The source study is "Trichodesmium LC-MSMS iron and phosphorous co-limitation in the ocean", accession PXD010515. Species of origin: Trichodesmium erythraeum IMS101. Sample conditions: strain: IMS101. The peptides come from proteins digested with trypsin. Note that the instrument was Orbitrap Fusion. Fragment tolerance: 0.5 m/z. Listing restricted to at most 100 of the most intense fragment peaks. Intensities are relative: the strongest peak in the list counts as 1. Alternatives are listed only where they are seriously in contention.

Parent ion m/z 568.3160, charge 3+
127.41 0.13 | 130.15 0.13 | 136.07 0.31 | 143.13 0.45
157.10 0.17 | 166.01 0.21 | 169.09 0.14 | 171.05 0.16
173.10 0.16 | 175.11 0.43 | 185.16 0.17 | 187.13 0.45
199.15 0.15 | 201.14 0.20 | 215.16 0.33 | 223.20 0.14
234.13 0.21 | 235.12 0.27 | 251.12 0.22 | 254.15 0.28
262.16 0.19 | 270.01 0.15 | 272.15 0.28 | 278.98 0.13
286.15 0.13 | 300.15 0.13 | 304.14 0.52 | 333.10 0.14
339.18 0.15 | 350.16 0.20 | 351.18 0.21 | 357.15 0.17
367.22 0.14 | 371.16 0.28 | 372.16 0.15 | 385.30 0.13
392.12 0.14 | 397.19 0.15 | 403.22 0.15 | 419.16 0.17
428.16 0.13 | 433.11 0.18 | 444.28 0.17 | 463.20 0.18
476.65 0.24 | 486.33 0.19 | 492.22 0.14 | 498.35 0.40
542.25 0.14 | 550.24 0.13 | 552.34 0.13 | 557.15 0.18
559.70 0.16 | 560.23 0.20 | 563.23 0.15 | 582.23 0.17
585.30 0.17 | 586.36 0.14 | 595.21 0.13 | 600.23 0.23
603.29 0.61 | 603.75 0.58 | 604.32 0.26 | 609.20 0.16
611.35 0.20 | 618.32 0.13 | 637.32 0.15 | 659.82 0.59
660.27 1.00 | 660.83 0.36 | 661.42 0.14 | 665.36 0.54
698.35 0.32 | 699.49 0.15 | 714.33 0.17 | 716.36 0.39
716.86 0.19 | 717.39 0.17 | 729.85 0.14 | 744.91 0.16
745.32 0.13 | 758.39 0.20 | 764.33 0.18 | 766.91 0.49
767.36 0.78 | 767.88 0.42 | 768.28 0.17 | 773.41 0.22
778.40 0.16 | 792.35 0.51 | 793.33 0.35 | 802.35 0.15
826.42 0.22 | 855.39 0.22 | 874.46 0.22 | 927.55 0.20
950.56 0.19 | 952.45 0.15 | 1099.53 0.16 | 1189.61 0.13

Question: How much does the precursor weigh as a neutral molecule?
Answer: 1701.926 Da, obtained as 3 × (m/z − 1.00728).

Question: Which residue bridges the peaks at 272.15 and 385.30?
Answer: With a residue mass of 113.08, leucine or isoleucine (L/I) matches the gap of 113.15.

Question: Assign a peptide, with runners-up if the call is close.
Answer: {"GITLISSEELSEIRR": "very high"}

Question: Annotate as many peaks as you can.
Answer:
- 143.13: a(2)
- 157.10: y(1)-H2O
- 171.05: b(2)
- 175.11: y(1)
- 254.15: b(3)-H2O
- 272.15: b(3)
- 367.22: b(4)-H2O
- 385.30: b(4)
- 444.28: y(3)
- 498.35: b(5)
- 559.70: y(9)^2+
- 585.30: b(6)
- 603.29: y(10)^2+
- 659.82: y(11)^2+
- 716.36: y(12)^2+
- 767.36: y(13)^2+
- 773.41: y(6)

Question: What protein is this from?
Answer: Phosphoadenosine phosphosulfate reductase (Tery_1932, Q113Y7), residues 366 to 380.

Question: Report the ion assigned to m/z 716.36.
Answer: The ion y(12)^2+ accounts for m/z 716.36: the last 12 residues (LISSEELSEIRR), charge 2+.